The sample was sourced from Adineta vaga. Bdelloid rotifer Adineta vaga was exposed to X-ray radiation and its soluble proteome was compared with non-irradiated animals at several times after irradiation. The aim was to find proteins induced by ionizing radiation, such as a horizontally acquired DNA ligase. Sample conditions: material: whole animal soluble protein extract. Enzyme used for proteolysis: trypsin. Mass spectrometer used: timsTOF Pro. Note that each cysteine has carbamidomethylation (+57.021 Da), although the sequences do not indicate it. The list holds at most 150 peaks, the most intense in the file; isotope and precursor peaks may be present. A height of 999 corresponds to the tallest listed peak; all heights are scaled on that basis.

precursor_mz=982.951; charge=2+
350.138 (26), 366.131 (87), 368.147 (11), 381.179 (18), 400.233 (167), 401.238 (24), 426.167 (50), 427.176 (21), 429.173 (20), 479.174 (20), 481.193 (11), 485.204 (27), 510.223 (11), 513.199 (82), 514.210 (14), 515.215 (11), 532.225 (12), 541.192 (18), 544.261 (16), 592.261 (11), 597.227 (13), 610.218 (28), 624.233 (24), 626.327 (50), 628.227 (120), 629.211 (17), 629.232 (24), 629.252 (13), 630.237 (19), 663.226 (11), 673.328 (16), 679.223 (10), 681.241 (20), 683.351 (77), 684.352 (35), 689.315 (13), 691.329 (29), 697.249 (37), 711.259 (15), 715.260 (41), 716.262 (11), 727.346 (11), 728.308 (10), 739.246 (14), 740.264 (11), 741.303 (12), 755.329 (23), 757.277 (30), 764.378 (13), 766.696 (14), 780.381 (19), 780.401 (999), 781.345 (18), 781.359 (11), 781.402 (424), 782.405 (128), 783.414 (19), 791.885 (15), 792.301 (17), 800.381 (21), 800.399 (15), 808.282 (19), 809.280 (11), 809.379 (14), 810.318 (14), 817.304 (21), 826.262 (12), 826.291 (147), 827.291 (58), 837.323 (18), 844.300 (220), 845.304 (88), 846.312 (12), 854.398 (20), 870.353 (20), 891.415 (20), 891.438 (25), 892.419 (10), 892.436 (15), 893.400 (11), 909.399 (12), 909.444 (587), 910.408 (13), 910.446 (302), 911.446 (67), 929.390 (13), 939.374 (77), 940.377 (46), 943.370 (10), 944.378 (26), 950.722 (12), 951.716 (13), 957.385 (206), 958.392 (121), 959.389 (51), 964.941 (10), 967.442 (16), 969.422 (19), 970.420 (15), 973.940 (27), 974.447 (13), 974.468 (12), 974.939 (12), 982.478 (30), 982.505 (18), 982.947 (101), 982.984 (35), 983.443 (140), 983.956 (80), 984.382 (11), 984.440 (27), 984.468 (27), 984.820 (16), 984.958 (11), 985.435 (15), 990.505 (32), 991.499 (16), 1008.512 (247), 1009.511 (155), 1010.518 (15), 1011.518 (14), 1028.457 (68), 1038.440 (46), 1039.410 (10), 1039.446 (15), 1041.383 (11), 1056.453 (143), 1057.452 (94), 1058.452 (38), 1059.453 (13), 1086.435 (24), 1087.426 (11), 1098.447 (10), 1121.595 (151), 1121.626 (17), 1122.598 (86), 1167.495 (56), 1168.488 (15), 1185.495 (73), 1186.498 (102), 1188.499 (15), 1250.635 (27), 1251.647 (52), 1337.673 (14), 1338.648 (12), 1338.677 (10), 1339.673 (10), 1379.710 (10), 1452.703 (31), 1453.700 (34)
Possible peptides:
1. SDYFDSELVEPGPEPQR, probability 99%
Calculated mass: 1963.8800 Da; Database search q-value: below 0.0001; Neutral mass: 1963.887 Da; Order not shown by the fragments: S1-Y3, P13-E14, P15-R17
Ions assigned: y7+ at 780.401, y8+ at 909.444, y7+ 13C at 781.402, y8+ 13C at 910.446, y9+ at 1008.512, b7+ at 844.300, b8+ at 957.385, y3+ at 400.233, y9+ 13C at 1009.511, y10+ at 1121.595, b7-H2O+ at 826.291, b9+ at 1056.453, precursor++ 13C at 983.443, y7+ 13C2 at 782.405, b8+ 13C at 958.392, b5+ at 628.227, b10+ 13C at 1186.498, precursor++ at 982.947, b9+ 13C at 1057.452, b7+ 13C at 845.304, b3+ at 366.131, y10+ 13C at 1122.598, b4+ at 513.199, y6+ at 683.351, b8-H2O+ at 939.374, b10+ at 1185.495, a9+ at 1028.457, y8+ 13C2 at 911.446, b7-H2O+ 13C at 827.291, b10-H2O+ at 1167.495, b8+ 13C2 at 959.389, y5+ at 626.327, internal DYF at 426.167, b8-H2O+ 13C at 940.377, b9-H2O+ at 1038.440, b6+ at 715.260, b9+ 13C2 at 1058.452, b6-H2O+ at 697.249, y6+ 13C at 684.352, y13+ 13C at 1453.700, y9-H2O+ at 990.505, y13+ at 1452.703, b5-H2O+ at 610.218, precursor-H2O++ at 973.940, a4+ at 485.204, y11+ at 1250.635, y8-H2O+ at 891.438, y3+ 13C at 401.238, b5+ 13C at 629.232, y14++ at 800.381, y7+ 13C3 at 783.414, b5+ 13C2 at 630.237, internal DYFD at 541.192, internal EPGP at 381.179, y9-H2O+ 13C at 991.499, b9-H2O+ 13C at 1039.446, y8-H2O+ 13C at 892.436, y9+ 13C2 at 1010.518, y12+ at 1337.673, y9+ 13C3 at 1011.518, a8+ at 929.390, b9+ 13C3 at 1059.453, precursor-H2O++ 13C at 974.447, b7+ 13C2 at 846.312, b6+ 13C at 716.262, y12+ 13C at 1338.677, y12+ 13C2 at 1339.673